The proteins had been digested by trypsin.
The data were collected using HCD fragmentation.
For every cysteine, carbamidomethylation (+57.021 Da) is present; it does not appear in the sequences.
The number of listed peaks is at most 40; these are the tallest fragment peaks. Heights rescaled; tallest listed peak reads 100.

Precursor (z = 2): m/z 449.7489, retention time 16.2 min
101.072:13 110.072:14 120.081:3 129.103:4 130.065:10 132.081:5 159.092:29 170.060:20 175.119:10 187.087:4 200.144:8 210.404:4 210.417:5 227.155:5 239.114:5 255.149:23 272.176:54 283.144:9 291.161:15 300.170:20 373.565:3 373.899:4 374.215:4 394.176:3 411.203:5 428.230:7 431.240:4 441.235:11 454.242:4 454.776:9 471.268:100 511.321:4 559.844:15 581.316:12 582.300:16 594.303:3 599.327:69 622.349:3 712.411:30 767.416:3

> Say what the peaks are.
y1 = 175.119, y3 = 374.215, y4 = 471.268, y5 = 599.327, y6 = 712.411, b2 = 300.170, b3 = 428.230, y4-NH3 = 454.242, y5-NH3 = 582.300, b3-NH3 = 411.203, a2 = 272.176, precursor-NH3 2+ = 441.235, Q immonium = 101.072, W immonium = 159.092

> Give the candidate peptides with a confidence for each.
WLQPAQR
Probability correct: 0.99

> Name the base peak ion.
m/z: 471.268 | Ion: y4 | Description: the last 4 residues (PAQR), charge 1+

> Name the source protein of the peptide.
Zinc finger protein 140 (ZNF140, P52738), residues 22 to 28.